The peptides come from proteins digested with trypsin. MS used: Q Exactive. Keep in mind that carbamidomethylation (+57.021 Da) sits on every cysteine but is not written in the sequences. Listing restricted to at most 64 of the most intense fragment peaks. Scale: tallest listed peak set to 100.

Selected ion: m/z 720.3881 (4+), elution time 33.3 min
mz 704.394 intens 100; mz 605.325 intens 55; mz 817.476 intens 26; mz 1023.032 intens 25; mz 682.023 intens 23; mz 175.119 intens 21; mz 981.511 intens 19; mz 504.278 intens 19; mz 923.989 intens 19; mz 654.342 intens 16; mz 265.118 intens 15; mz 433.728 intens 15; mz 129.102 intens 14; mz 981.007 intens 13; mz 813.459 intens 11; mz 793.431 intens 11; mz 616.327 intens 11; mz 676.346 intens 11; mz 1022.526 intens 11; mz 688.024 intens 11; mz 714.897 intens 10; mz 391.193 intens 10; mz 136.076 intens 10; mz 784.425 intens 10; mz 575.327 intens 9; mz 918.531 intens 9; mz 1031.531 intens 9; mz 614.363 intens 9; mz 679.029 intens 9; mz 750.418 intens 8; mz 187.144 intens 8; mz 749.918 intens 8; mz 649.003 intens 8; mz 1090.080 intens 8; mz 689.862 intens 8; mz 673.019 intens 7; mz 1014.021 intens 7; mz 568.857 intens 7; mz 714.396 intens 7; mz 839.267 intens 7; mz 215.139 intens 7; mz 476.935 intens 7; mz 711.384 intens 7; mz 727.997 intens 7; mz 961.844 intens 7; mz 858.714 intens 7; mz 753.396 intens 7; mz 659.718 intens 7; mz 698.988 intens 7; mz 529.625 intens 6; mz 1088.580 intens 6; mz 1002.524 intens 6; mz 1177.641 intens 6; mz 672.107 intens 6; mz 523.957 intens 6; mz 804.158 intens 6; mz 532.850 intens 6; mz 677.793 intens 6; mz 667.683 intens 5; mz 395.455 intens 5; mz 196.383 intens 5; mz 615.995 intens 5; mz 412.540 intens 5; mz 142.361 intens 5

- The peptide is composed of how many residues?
  A total of 26 residues.

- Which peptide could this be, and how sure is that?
  VRKQVSDGVAHIHASFNNTIVTITDR, firm, 99%

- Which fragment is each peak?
  y1: 175.119
y3: 391.193
y4: 504.278
y5: 605.325
y6: 704.394
y7: 817.476
y8: 918.531
b7: 813.459
b11: 1177.641
b13^2+: 714.396
b14^2+: 749.918
b15^2+: 793.431
b17^2+: 923.989
b17^3+: 616.327
b18^2+: 981.007
b18^3+: 654.342
b19^2+: 1031.531
b19^3+: 688.024
b15-H2O^2+: 784.425
b19-H2O^2+: 1022.526
internal TI-CO: 187.144
internal TI: 215.139
b13^2+ isotope: 714.897
b14^2+ isotope: 750.418
b18^2+ isotope: 981.511
b19-H2O^2+ isotope: 1023.032

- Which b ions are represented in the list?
  b7, b11, b13, b14, b15, b17, b18 and b19.